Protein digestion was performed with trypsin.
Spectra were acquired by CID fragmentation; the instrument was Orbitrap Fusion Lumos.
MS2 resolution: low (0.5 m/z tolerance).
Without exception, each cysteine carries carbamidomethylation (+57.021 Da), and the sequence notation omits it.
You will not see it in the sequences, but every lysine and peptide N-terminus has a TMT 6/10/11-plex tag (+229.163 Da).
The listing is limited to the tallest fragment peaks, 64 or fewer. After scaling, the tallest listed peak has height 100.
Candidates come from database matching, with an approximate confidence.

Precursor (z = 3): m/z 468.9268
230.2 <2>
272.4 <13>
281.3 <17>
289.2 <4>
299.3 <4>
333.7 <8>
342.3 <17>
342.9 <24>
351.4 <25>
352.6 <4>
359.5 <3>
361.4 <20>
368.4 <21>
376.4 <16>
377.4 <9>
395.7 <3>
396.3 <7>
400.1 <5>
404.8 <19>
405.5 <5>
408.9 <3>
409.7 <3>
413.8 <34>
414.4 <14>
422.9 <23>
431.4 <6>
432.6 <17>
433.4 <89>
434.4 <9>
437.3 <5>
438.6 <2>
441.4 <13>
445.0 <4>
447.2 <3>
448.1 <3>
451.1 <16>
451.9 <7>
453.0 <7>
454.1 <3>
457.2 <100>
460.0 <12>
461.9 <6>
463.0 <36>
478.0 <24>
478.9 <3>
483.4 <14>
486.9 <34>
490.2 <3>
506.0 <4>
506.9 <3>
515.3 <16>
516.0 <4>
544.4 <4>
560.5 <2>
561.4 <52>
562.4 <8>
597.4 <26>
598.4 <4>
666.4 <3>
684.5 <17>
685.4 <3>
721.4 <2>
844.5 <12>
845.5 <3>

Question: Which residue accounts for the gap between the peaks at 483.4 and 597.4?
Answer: The interval measures 114.0 and matches asparagine (N), residue mass 114.0.

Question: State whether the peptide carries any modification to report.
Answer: Negative.

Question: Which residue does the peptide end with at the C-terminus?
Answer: K = lysine.

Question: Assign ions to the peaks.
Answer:
281.3 y3(2+)
299.3 b4(2+)
333.7 b5-18(2+)
342.9 b5(2+)
361.4 y4(2+)
376.4 y1
404.8 y5(2+)
413.8 b6-18(2+)
422.9 b6(2+)
433.4 y2
434.4 y2 M+1
461.9 y6(2+)
463.0 parent-18(3+)
478.0 b7-18(2+)
483.4 b3
486.9 b7(2+)
515.3 b8(2+)
561.4 y3
562.4 y3 M+1
597.4 b4
598.4 b4 M+1
666.4 b5-18
684.5 b5
685.4 b5 M+1
721.4 y4
844.5 b6
845.5 b6 M+1

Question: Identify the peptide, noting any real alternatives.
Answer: GPVNSCQGK [99%]

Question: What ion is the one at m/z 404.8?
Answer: m/z 404.8 is identified as y5(2+), representing the last 5 residues (SCQGK), charge 2+.

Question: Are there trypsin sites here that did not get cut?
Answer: The peptide contains none.

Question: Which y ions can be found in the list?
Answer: y1, y2, y3, y4, y5 and y6.